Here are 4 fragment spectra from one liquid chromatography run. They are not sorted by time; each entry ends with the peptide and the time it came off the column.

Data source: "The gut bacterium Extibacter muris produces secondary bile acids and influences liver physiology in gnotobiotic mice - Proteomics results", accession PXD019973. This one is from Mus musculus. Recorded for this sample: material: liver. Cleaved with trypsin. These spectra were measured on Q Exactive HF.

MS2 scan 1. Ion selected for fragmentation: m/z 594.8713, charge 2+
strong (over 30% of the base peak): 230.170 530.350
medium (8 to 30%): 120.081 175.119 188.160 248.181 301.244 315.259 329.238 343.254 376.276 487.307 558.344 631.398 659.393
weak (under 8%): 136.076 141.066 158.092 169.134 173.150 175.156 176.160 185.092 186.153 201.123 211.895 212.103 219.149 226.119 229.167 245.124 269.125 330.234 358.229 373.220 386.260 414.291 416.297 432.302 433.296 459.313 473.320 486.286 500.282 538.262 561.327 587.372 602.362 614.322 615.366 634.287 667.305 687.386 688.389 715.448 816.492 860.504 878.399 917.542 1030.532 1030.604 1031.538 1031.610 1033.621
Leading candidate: [TMT6plex]-VGTATPGK[TMT6plex]
Confidence in the match: 99%
Runners-up: none
Matched peaks: 230.17 [whole tag] | 530.35 [y3] | 376.28 [y1] | 558.34 [b4] | 301.24 [a1] | 659.39 [b5] | 631.40 [y4] | 329.24 [b1] | 487.31 [b3] | 860.50 [y7] | 386.26 [b2] | 433.30 [y2] | 459.31 [a3]
Recorded at 38.5 min

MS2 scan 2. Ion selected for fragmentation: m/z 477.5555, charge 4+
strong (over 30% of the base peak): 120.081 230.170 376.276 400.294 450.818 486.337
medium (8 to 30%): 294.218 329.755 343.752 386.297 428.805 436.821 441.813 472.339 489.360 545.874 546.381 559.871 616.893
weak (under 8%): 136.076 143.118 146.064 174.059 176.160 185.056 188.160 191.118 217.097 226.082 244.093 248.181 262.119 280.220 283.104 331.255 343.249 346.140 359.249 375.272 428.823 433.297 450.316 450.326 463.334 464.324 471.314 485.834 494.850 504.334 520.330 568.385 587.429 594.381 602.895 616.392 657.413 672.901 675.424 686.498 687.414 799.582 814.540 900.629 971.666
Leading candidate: [TMT6plex]-K[TMT6plex]VITAFNEGLK[TMT6plex]
Confidence in the match: 99%
Runners-up: none
Matched peaks: 376.28 [y1] | 450.82 [b4(2+)] | 120.08 [imm. F] | 486.34 [b5(2+)] | 400.29 [b3(2+)] | 230.17 [whole tag] | 546.38 [y3] | 343.75 [b2(2+)] | 441.81 [b4-H2O(2+)] | 559.87 [b6(2+)] | 489.36 [y2] | 616.89 [b7(2+)] | 294.22 [b1(2+)] | 587.43 [b1] | 675.42 [y4] | 226.08 [int NE-H2O] | 672.90 [b8-NH3(2+)] | 686.50 [b2] | 900.63 [b4] | 244.09 [int NE] | 799.58 [b3] | 657.41 [y4-H2O] | 971.67 [b5] | 262.12 [int FN] | 359.25 [y1-NH3]
Recorded at 67.5 min

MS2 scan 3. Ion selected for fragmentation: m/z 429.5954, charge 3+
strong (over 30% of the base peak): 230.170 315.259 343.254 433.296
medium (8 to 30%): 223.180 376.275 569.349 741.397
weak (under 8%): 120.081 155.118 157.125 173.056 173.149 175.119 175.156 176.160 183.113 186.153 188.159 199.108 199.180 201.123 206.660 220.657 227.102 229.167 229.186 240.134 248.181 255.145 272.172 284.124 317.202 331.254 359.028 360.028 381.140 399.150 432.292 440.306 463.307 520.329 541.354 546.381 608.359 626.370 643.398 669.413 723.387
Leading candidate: [TMT6plex]-LPEGDLGK[TMT6plex]
Confidence in the match: 99%
Runners-up: none
Matched peaks: 433.30 [y2] | 343.25 [b1] | 230.17 [whole tag] | 315.26 [a1] | 741.40 [b5] | 376.28 [y1] | 569.35 [b3] | 399.15 [int PEGD] | 546.38 [y3] | 626.37 [b4] | 227.10 [int PE] | 541.35 [a3] | 199.11 [int PE-CO] | 284.12 [int PEG] | 440.31 [b2] | 173.06 [int GD] | 723.39 [b5-H2O] | 608.36 [b4-H2O] | 643.40 [y4-H2O]
Recorded at 60.4 min

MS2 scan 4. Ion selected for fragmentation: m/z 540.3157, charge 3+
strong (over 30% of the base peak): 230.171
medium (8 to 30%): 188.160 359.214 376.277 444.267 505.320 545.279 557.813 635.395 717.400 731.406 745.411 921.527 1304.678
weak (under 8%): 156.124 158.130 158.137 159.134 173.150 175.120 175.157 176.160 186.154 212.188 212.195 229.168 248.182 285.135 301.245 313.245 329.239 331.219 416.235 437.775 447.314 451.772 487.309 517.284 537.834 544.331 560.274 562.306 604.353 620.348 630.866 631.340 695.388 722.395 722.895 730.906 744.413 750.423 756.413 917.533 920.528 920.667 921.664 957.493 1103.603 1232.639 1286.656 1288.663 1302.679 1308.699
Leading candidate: [TMT6plex]-EGEK[TMT6plex]PDEK[TMT6plex]
Confidence in the match: 99%
Runners-up: none
Matched peaks: 230.17 [whole tag] | 505.32 [y2] | 717.40 [y4] | 376.28 [y1] | 557.81 [b6(2+)] | 545.28 [b3] | 359.21 [b1] | 331.22 [a1] | 630.87 [y7(2+)] | 517.28 [a3] | 451.77 [b4(2+)] | 487.31 [y2-H2O] | 537.83 [y5(2+)] | 620.35 [y3] | 416.24 [b2] | 544.33 [int GEK[TMT6plex]]
Recorded at 32.6 min